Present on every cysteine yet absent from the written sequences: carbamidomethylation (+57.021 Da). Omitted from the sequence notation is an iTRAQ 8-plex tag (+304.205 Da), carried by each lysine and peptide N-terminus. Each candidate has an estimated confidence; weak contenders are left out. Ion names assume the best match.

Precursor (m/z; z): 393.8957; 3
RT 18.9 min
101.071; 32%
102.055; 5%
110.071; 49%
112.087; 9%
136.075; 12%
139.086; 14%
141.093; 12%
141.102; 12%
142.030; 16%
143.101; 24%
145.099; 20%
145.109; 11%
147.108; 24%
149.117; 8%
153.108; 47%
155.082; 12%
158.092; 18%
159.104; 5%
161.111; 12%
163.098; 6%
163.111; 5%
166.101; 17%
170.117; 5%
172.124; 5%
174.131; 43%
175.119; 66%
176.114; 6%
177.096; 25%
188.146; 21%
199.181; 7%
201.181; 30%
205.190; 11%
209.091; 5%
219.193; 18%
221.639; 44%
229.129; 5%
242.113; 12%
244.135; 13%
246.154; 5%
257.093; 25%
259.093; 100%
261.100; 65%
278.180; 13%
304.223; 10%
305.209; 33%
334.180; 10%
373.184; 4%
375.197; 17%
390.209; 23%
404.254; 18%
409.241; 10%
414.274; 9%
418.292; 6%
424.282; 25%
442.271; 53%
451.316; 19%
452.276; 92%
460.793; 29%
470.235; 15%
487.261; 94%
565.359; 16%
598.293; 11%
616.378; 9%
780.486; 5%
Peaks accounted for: 175.119 (y1), 246.154 (y2), 390.209 (y4), 487.261 (y5), 244.135 (y5++), 452.276 (b1), 565.359 (b2), 158.092 (y1-NH3), 229.129 (y2-NH3), 373.184 (y4-NH3), 470.235 (y5-NH3), 598.293 (y6-NH3), 424.282 (a1), 242.113 (int. PGS), 101.071 (imm Q), 112.087 (imm R-NH3)
Sequence: FLQPGSAR (prob. 0.99)
Chemical formula: C46[13C]7H86N15[15N]O14 | Error: -5.2 ppm | Explained intensity: 31% | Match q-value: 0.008 | Residues whose order the peaks leave open: G5-S6

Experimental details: The peptides result from digestion with trypsin. Instrument used: Q Exactive.